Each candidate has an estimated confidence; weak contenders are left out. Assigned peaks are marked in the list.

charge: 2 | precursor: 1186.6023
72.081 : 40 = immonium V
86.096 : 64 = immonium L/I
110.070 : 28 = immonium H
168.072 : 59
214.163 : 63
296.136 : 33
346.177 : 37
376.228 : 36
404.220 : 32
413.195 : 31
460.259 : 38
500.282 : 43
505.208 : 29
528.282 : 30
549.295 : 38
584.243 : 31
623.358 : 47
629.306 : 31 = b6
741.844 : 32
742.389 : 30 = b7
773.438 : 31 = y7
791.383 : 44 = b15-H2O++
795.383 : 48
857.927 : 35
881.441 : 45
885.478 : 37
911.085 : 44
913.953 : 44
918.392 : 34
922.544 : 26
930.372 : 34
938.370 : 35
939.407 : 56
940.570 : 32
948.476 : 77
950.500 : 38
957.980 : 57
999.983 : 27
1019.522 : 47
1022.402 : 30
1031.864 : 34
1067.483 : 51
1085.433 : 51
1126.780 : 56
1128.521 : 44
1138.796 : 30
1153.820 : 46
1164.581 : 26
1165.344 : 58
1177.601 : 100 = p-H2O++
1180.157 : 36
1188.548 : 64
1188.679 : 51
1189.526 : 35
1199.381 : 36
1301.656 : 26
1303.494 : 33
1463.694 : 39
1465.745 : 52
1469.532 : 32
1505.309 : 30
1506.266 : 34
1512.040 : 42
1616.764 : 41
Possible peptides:
* SFVASHIANILDSDEVGIEDLK (confidence 60%)
Neutral mass: 2371.190 Da

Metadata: Digestion of the proteins employed trypsin. Fragmentation method: CID.